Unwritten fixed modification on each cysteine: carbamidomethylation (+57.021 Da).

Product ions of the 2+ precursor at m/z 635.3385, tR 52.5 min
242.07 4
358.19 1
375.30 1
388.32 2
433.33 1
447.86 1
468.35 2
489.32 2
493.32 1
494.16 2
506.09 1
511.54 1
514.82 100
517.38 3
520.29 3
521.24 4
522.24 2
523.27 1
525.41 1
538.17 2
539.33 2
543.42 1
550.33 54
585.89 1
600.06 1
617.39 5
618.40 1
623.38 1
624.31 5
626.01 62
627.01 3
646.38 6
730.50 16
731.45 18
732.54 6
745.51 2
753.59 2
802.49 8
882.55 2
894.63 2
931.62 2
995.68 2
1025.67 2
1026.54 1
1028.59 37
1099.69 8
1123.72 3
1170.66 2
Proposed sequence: VAAPEGVEELQK - high, 99%
PTMs: none
Molecular formula: C55H92N14O20
Mass error: +1.0 ppm
Bonds covered: 7 of 11
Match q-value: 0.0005
Protein match: Uracil phosphoribosyltransferase (upp, P39149)
Location: 161-172
Organism: Bacillus subtilis
Cleavage: one end was not made by the enzyme
Order taken from the database: V1-A2, P4-E5, G6-V7, L10-Q11
Ion assignments: 388.32 [y3+]; 517.38 [y4+]; 646.38 [y5+]; 802.49 [y7+]; 1028.59 [y9+]; 514.82 [y9++]; 1099.69 [y10+]; 550.33 [y10++]; 468.35 [b5+]; 624.31 [b7+]; 753.59 [b8+]; 882.55 [b9+]; 1123.72 [b11+]; 626.01 [parent-H2O++]

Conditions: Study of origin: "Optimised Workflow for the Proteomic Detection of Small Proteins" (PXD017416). Source species: Bacillus subtilis subsp. subtilis str. 168. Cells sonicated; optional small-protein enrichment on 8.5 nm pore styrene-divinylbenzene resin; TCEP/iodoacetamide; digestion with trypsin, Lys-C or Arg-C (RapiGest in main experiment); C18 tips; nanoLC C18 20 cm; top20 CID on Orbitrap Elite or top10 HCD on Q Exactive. Experimental condition: strain: 168 trp+; material: cells; extract: trypsin digest; method: LTQ Orbitrap Elite, CID. Protein cleavage by trypsin. Ions fragmented via CID. MS2 resolution: low (0.5 m/z tolerance).